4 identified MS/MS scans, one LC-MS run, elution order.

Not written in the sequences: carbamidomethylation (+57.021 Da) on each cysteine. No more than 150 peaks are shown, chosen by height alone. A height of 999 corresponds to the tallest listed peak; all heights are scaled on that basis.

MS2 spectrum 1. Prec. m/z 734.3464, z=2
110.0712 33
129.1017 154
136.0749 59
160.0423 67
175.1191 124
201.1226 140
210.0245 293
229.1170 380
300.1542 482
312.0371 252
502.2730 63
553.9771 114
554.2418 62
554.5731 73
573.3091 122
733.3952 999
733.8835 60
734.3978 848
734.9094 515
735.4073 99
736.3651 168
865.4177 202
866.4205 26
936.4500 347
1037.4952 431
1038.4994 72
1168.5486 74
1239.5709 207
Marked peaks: 175.1191 = y1+ +R, 502.2730 = y4+ +QQA, 573.3091 = y5+ +A, 736.3651 = y6+ +Y, 865.4177 = y7+ +E, 936.4500 = y8+ +A, 1037.4952 = y9+ +T, 1168.5486 = y10+ +M, 1239.5709 = y11+ +A, 229.1170 = b2+ +VE, 300.1542 = b3+ +A, 201.1226 = a2+, 136.0749 = immonium Y, 866.4205 = y7+ isotope, 1038.4994 = y9+ isotope
Proposed sequence: VEAMTAEYAQQAR - very high
Calculated monoisotopic mass: 1466.6824 Da | Error: -2.8 ppm | From protein: Ribosomal RNA small subunit methyltransferase J (rsmJ, Q88MQ7) | Position in protein: 10-22

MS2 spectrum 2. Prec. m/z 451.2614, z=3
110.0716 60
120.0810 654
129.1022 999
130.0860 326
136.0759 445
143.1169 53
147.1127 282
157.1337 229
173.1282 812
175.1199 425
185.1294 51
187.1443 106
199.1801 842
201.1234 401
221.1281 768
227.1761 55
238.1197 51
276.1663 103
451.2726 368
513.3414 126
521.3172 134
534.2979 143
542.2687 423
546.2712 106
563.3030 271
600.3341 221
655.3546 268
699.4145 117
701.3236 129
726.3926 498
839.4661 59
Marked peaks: 175.1199 = y1+ +R, 276.1663 = y2+ +T, 542.2687 = y4+ +HE, 655.3546 = y5+ +L, 726.3926 = y6+ +A, 839.4661 = y7+ +L, 563.3030 = y11++, 227.1761 = b2+ +LL, 199.1801 = a2+, 110.0716 = immonium H
Proposed sequence: LLGGATLALHETR - very high
Calculated monoisotopic mass: 1350.7619 Da | Error: +0.3 ppm | From protein: Transcriptional regulator, MerR family (PP_0740, Q88PV8) | Position in protein: 250-262

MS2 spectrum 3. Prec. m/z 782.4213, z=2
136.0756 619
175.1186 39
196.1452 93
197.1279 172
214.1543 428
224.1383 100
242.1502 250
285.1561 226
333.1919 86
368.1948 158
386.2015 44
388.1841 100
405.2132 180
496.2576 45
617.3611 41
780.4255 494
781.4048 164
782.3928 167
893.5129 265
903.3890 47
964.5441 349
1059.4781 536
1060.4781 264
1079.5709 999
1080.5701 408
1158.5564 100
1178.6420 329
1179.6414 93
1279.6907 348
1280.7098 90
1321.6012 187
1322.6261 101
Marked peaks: 175.1186 = y1+ +R, 617.3611 = y5+, 780.4255 = y6+ +Y, 893.5129 = y7+ +I, 964.5441 = y8+ +A, 1079.5709 = y9+ +D, 1178.6420 = y10+ +V, 1279.6907 = y11+ +T, 285.1561 = b3+ +VGQ, 386.2015 = b4+ +T, 368.1948 = b4-H2O+, 136.0756 = immonium Y, 1080.5701 = y9+ isotope, 1179.6414 = y10+ isotope
Proposed sequence: VGQTVDAIYTEVLR - very high
Calculated monoisotopic mass: 1562.8304 Da | Error: -1.5 ppm | From protein: Uncharacterized protein (PP_3611, Q88GV6) | Position in protein: 175-188
Probable co-eluting peptide: QLYVGVEYDYWK, charge 2, m/z 781.88; its peaks: 242.1502 = b2+, 333.1919 = y2+, 405.2132 = b3+, 496.2576 = y3+, 903.3890 = y6+, 1059.4781 = y8+, 1321.6012 = y10+

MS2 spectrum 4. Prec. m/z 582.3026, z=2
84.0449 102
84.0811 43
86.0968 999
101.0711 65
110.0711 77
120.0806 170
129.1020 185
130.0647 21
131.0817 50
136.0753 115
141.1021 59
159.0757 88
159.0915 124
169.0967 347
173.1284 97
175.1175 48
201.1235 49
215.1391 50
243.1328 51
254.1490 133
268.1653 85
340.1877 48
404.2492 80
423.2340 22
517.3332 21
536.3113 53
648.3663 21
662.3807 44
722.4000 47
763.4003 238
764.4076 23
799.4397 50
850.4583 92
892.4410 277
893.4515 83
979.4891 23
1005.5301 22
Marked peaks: 404.2492 = y4+, 517.3332 = y5+ +L, 763.4003 = y7+ +DM, 892.4410 = y8+ +E, 1005.5301 = y9+ +L, 159.0757 = b2+ +AS, 129.1020 = y1-H2O+, 254.1490 = b3-H2O+, 131.0817 = a2+, 173.1284 = int(SL-CO), 201.1235 = int(SL), 215.1391 = int(LE-CO), 243.1328 = int(LE), 84.0449 = immonium E-H2O, 84.0811 = immonium K-NH3, 86.0968 = immonium L/I, 764.4076 = y7+ isotope, 893.4515 = y8+ isotope
Proposed sequence: ASLEDMLGSIK - very high
Calculated monoisotopic mass: 1162.5904 Da | Error: +0.2 ppm | From protein: tRNA N6-adenosine threonylcarbamoyltransferase (tsaD, Q88QU6) | Position in protein: 281-291

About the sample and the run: The sample is from Pseudomonas putida KT2440. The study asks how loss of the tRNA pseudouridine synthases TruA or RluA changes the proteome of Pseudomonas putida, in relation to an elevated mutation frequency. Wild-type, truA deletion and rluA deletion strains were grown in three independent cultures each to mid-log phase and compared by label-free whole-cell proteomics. Sample details: strain: PaW85 (KT2440 isogenic); material: whole cells; genotype: rluA deletion; medium: M9 glucose + casamino acids; time: mid-log phase. enzyme=trypsin. For these measurements the instrument was LTQ Orbitrap XL.